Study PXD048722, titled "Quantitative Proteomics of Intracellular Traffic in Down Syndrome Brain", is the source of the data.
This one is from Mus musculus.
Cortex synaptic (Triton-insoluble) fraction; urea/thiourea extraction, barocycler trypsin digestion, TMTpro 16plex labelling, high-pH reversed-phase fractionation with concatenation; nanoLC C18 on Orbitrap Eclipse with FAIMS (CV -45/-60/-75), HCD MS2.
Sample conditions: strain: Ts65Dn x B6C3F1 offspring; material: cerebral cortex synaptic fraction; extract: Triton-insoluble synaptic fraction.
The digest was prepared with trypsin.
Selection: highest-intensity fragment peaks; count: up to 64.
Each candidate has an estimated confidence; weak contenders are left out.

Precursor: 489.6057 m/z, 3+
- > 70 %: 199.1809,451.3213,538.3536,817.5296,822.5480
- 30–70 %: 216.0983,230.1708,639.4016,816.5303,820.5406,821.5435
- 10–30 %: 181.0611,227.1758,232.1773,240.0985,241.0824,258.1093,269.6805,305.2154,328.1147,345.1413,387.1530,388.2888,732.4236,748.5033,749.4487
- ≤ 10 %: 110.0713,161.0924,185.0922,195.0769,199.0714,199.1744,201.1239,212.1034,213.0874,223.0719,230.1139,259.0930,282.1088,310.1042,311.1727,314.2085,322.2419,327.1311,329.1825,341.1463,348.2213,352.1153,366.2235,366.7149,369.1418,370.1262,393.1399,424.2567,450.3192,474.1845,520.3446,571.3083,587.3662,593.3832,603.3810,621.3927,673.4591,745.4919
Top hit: LLSQEEQTSK(tmtpro), 99%
Explained intensity: 38%
Bond coverage: 6 of 9
Protein match: Ras/Rap GTPase-activating protein SynGAP (Syngap1, F6SEU4)
Measured neutral mass: 1465.795 Da
Stretches of unproven order: Q4-E5, E6-Q7
Fragment ions: 451.32: y1; 538.35: y2; 269.68: y2^2; 639.40: y3; 227.18: b2; 314.21: b3; 571.31: b5; 520.34: y2-H2O; 621.39: y3-H2O; 749.45: y4-H2O; 424.26: b4-H2O; 199.18: a2; 311.17: internal LSQ-H2O; 327.13: internal SQE-H2O; 329.18: internal LSQ; 345.14: internal SQE; 369.14: internal QEE-H2O; 387.15: internal QEE; 474.18: internal SQEE; 305.22: cleaved tag